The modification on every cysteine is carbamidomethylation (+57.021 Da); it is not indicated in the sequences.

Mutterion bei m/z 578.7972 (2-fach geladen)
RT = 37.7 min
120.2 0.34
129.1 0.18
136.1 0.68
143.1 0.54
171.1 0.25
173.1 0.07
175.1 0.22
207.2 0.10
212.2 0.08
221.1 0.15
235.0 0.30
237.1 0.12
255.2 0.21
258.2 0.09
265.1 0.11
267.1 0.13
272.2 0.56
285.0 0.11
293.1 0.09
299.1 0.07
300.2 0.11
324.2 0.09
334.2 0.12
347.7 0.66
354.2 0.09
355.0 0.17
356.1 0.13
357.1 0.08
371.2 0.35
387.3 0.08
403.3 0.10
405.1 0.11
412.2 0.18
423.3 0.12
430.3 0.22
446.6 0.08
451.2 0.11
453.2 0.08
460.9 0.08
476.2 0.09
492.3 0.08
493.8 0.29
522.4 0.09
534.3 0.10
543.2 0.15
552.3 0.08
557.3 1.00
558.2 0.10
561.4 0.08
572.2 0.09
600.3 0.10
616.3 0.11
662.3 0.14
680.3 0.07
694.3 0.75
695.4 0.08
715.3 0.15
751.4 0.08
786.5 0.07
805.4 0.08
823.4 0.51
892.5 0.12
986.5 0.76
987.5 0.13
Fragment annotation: 175.1: y1 +R; 272.2: y2 +P; 371.2: y3 +V; 557.3: y4 +W; 694.3: y5 +H; 347.7: y5++; 823.4: y6 +E; 412.2: y6++; 986.5: y7 +Y; 493.8: y7++; 543.2: y8++ +V; 171.1: b2 +AV; 334.2: b3 +Y; 600.3: b5 +EH; 786.5: b6 +W; 255.2: y2-NH3; 354.2: y3-NH3; 805.4: y6-H2O; 143.1: a2; 572.2: a5; 136.1: imm Y; 558.2: y4 iso1; 695.4: y5 iso1; 987.5: y7 iso1
Top hit: AVYEHWVPR
Estimated probability: 99%
Calculated mass: 1155.5825 Da
Precursor mass error: -2.3 ppm
Bonds covered: 8 of 8
Source protein: UDP-glucose 6-dehydrogenase (UGDH, O60701)
Neutral mass: 1155.580 Da
Peptide ends: one end was not made by the enzyme

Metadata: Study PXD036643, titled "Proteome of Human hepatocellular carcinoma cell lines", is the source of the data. This sample is of Homo sapiens origin. Experimental condition: run type: fraction series; strain: HCCLM3; material: cultured cells; health: hepatocellular carcinoma; medium: DMEM with 10% fetal bovine serum; extract: whole-cell lysate tryptic peptides, high-pH reversed-phase fractionated; fraction: 4. Protein cleavage by trypsin. The peptide ions were fragmented by HCD; the mass spectrometer was Q Exactive HF. Fragment tolerance: 0.5 m/z.